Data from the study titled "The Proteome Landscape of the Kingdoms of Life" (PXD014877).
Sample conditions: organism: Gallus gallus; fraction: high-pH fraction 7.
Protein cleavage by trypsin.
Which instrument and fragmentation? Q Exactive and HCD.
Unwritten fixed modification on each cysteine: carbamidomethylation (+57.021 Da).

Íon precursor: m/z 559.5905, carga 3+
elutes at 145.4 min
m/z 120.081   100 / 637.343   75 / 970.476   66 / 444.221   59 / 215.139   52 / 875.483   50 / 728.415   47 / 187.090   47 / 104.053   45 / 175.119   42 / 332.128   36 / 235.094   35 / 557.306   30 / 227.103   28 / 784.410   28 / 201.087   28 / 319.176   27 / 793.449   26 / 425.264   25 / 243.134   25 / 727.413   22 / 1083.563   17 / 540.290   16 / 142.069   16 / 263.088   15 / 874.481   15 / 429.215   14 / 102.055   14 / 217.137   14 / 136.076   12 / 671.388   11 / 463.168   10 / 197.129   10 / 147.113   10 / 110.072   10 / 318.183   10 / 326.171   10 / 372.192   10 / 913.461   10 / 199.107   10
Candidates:
#1 MMAEMIGEFPDLHR (99%)
PTMs: none | Calculated monoisotopic mass: 1675.7521 Da | Cleavages seen: 10 of 13 | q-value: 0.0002 | Observed mass: 1675.750 Da | Specificity: one end was not made by the enzyme
Ions assigned: 120.081 = imm. F; 637.343 = y5; 970.476 = y8; 104.053 = imm. M; 175.119 = y1; 332.128 = int. MAE; 235.094 = a2; 784.410 = y6; 201.087 = int. AE; 319.176 = y5^2+; 425.264 = y3; 1083.563 = y9; 540.290 = y4; 263.088 = b2; 102.055 = imm. E; 463.168 = b4; 110.072 = imm. H; 326.171 = int. PDL; 913.461 = y7